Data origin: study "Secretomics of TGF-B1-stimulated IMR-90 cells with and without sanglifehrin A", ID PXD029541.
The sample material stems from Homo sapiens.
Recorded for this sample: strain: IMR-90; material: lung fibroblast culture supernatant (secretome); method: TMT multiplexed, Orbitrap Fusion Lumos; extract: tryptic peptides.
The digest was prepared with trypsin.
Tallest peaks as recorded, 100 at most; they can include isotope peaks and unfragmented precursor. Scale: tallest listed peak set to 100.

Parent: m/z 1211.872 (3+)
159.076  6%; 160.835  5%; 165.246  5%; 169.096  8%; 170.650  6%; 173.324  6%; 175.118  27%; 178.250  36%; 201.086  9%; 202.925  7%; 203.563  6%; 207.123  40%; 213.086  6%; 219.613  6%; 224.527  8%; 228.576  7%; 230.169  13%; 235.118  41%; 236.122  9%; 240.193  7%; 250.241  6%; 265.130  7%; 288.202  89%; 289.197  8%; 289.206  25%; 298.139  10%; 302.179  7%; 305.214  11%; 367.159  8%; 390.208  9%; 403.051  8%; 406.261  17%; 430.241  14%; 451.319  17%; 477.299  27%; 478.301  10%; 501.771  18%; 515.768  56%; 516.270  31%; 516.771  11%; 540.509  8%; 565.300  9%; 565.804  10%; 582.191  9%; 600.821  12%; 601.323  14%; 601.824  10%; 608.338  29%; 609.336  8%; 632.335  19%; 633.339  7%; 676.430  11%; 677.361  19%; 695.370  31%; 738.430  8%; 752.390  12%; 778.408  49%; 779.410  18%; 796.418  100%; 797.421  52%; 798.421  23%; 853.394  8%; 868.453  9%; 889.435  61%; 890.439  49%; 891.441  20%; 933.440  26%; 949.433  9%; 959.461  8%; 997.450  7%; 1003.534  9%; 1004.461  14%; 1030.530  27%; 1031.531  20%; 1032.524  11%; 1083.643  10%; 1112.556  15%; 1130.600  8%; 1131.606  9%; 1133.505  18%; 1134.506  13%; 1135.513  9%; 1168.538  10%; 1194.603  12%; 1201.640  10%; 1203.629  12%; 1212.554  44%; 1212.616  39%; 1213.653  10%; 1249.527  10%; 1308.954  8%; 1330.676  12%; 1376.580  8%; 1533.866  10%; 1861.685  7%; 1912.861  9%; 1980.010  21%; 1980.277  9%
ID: [+304.2071]-TAMSTPHVAEP[+15.9949]AENEQDEQDEN[+0.9840]GAEASADLR 95%
Bonds covered: 15 of 30 | Taxon: Homo sapiens | Residues the ladder does not order: P6-H7, E10-E18, Q19-D20, G23-E25, A26-D29
Fragment matches: 159.076 is int(AS) | 175.118 is y1+ | 201.086 is int(AE) | 207.123 is int(PH-CO) | 235.118 is int(PH) | 236.122 is int(PH) 13C | 288.202 is y2+ | 289.206 is y2+ 13C | 305.214 is tag ion | 406.261 is b1+ | 477.299 is b2+ | 478.301 is b2+ 13C | 515.768 is b7++ | 516.270 is b7++ 13C | 516.771 is b7++ 13C2 | 565.300 is b8++ | 565.804 is b8++ 13C | 600.821 is b9++ | 601.323 is b9++ 13C | 601.824 is b9++ 13C2 | 608.338 is b3+ | 609.336 is b3+ 13C | 632.335 is y6+ | 633.339 is y6+ 13C | 677.361 is b4-H2O+ | 695.370 is b4+ | 778.408 is b5-H2O+ | 779.410 is b5-H2O+ 13C | 796.418 is b5+ | 797.421 is b5+ 13C | 798.421 is b5+ 13C2 | 889.435 is y9+ | 890.439 is y9+ 13C | 891.441 is y9+ 13C2 | 1004.461 is y10+ | 1030.530 is b7+ | 1031.531 is b7+ 13C | 1133.505 is y11+ | 1134.506 is y11+ 13C | 1135.513 is y11+ 13C2 | 1376.580 is y13+